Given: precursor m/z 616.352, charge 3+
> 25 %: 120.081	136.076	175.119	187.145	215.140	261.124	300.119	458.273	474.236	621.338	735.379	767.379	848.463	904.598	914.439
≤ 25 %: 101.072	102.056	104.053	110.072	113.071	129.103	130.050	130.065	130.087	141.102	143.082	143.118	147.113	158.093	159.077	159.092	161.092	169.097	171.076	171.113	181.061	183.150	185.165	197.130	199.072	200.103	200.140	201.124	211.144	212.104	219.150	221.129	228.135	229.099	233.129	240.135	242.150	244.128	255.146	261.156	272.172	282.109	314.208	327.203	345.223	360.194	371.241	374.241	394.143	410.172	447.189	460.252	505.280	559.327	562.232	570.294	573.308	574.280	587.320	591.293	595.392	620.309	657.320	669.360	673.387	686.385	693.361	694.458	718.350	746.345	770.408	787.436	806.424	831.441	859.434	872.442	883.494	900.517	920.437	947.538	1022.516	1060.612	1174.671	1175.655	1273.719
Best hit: TIVPYVNLVINYSVPR
Conf.: secure
PTMs: none
Molecular formula: C87H139N21O23
Monoisotopic mass: 1846.0353 Da
Matched intensity: 56%
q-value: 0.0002
Protein: C3H1-type domain-containing protein (Tb11.46.0009, Q386W1)
Organism: Trypanosoma brucei
Peak annotations: 136.076 = Y immonium, 158.093 = y1-NH3, 175.119 = y1, 187.145 = a2, 197.130 = b2-H2O, 200.140 = int NL-CO, 215.140 = b2, 221.129 = y4-NH3++, 228.135 = int NL, 233.129 = int PY-CO, 255.146 = y2-NH3, 261.124 = int PY, 272.172 = y2, 314.208 = b3, 327.203 = int VNL, 360.194 = int VPY, 371.241 = y3, 458.273 = y4, 474.236 = int PYVN, 587.320 = int PYVNL, 621.338 = y5, 673.387 = b6, 686.385 = int PYVNLV, 718.350 = y6-NH3, 735.379 = y6, 770.408 = b7-NH3, 787.436 = b7, 831.441 = y7-NH3, 848.463 = y7, 883.494 = b8-NH3, 900.517 = b8, 947.538 = y8, 1060.612 = y9, 1273.719 = y11

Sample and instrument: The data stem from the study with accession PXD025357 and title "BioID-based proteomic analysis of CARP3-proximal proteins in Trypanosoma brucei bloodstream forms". Sample: Trypanosoma brucei. The proteins underwent trypsin digestion. Instrument = Q Exactive. Processing: isotope clusters collapsed and converted to charge 1; other peaks left as measured.